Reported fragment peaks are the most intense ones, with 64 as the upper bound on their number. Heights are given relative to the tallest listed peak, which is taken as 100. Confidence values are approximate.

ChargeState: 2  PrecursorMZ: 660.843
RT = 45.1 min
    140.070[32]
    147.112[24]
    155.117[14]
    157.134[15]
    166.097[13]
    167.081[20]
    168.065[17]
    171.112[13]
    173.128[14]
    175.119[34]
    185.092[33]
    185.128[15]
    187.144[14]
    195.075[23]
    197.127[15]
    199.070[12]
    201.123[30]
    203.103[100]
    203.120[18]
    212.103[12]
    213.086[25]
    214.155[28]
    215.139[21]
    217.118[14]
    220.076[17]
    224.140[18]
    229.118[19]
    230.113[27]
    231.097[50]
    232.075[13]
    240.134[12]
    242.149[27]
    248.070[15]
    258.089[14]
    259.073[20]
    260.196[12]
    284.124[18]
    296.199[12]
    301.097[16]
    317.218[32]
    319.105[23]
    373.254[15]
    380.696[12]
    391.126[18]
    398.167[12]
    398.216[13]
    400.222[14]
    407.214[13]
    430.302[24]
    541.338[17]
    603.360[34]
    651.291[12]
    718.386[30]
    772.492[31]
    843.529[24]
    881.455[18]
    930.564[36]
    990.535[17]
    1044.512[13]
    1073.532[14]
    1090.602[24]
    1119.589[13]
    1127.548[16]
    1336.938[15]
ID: TEC(cam)SALTQLGLK (99%)
Modified residues: carbamidomethylation on C3
Bonds covered: 8 of 11
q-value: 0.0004
From protein: Ras-related C3 botulinum toxin substrate 1 (MMYC01_202059, A0A175WB80)
Species: Madurella mycetomatis
Observed mass: 1319.671 Da
Peptide ends: one end was not made by the enzyme
Residues whose order the peaks leave open: T1-E2, L6-Q8
Peak identities:
y1 147.112
a2 203.103
b2-18 213.086
b2 231.097
y2 260.196
C(cam)SA-18 internal 301.097
y3 317.218
C(cam)SA internal 319.105
b3 391.126
y4 430.302
y5-17 541.338
y7 772.492
y8 843.529
y9 930.564

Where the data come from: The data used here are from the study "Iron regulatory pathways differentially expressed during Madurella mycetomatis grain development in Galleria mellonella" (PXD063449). The sample analysed here came from Madurella mycetomatis. Sample conditions: strain: MM55; material: mycelia; treatment: iron limitation; time: 7 days; medium: iron-deplete yeast nitrogen base with glucose and glutamine, pH 6.5; extract: SDS lysate, FASP tryptic digest. Digestion: trypsin. Precursors were fragmented using HCD; instrument: Q Exactive.